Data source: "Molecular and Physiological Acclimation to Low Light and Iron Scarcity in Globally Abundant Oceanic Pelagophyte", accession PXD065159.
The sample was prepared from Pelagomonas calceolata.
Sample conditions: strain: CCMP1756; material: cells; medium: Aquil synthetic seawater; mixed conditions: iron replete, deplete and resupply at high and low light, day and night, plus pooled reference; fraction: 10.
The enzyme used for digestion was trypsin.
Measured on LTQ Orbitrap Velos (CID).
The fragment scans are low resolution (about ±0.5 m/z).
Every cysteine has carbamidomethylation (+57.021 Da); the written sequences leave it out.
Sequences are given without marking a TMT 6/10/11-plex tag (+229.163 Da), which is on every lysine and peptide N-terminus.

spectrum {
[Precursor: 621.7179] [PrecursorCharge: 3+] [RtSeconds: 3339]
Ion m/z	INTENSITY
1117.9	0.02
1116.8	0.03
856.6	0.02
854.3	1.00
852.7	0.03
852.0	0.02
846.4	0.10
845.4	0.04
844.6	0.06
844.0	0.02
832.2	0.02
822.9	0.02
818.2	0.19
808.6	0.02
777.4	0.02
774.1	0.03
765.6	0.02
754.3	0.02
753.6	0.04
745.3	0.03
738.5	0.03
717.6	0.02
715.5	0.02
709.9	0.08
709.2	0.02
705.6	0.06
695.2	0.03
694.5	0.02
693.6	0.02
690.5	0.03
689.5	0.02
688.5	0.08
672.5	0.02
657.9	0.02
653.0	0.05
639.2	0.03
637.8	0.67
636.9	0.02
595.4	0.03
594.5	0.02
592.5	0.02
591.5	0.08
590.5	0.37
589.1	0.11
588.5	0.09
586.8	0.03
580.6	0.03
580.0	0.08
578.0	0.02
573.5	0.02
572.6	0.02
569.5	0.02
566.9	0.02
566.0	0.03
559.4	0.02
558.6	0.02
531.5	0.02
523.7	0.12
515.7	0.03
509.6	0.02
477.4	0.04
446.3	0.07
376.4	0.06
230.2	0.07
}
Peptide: SEIEKLDLTK
Assignment confidence: 99%
Molecular formula: C75[13C]12H150N15[15N]3O25
Calculated monoisotopic mass: 1862.1333 Da
Mass error: -0.8 ppm
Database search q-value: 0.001
Measured neutral mass: 1862.132 Da
Stretches of unproven order: none
Labelled peaks: 376.4 (y1); 446.3 (b2); 477.4 (y2); 523.7 (b5++); 531.5 (a3); 559.4 (b3); 588.5 (y6++); 590.5 (y3); 591.5 (y3 iso1); 637.8 (b7++); 653.0 (y7++); 705.6 (y4); 709.9 (y8++); 774.1 (y9++)